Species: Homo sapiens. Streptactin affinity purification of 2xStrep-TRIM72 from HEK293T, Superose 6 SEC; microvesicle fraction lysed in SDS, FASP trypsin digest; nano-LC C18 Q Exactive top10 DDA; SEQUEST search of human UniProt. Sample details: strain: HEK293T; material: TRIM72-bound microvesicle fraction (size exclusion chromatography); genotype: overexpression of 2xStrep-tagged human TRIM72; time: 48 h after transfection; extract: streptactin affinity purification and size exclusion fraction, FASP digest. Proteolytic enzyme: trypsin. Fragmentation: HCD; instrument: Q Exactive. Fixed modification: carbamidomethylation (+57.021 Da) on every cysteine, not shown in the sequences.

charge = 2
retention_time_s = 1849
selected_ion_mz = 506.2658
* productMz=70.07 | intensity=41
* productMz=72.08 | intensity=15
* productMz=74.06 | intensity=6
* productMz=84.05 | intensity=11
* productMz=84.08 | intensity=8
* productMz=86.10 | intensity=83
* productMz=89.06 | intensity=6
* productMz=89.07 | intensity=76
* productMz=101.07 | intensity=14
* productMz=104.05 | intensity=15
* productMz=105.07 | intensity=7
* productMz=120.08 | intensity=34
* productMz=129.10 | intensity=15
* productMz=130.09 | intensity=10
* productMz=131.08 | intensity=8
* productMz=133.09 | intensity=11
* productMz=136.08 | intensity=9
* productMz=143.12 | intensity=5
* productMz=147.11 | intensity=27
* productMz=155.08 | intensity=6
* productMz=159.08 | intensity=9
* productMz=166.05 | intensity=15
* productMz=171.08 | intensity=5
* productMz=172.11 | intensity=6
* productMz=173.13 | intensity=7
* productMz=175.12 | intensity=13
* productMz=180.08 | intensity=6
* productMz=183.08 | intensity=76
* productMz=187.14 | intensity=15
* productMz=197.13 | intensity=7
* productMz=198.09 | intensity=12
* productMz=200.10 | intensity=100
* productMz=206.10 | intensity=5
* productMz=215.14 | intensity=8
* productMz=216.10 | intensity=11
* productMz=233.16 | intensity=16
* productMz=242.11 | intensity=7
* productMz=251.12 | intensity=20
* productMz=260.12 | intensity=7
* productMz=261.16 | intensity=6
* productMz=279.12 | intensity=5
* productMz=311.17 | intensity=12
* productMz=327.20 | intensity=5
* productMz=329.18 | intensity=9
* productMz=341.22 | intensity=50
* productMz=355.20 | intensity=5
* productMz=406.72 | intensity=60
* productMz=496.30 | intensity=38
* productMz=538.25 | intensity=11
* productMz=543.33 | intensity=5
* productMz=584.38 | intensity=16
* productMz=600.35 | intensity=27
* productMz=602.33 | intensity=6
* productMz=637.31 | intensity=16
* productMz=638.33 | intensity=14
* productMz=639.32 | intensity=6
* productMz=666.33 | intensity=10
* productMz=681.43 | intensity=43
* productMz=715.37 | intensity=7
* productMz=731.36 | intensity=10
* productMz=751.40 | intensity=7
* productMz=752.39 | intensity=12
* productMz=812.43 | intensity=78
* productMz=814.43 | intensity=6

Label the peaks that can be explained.
ion	m/z
y1+	147.11
y4+	543.33
y5+	600.35
y6+	715.37
y7+	812.43
y7++	406.72
b2+	200.10
y1-H2O+	129.10
y1-NH3+	130.09
b2-NH3+	183.08
a2+	172.11
internal-GP	155.08
immonium P	70.07
immonium Q-NH3	84.05
immonium K-NH3	84.08
immonium L/I	86.10
immonium Q	101.07

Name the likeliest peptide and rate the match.
#1 AQPDGPWLK (prob. 0.99)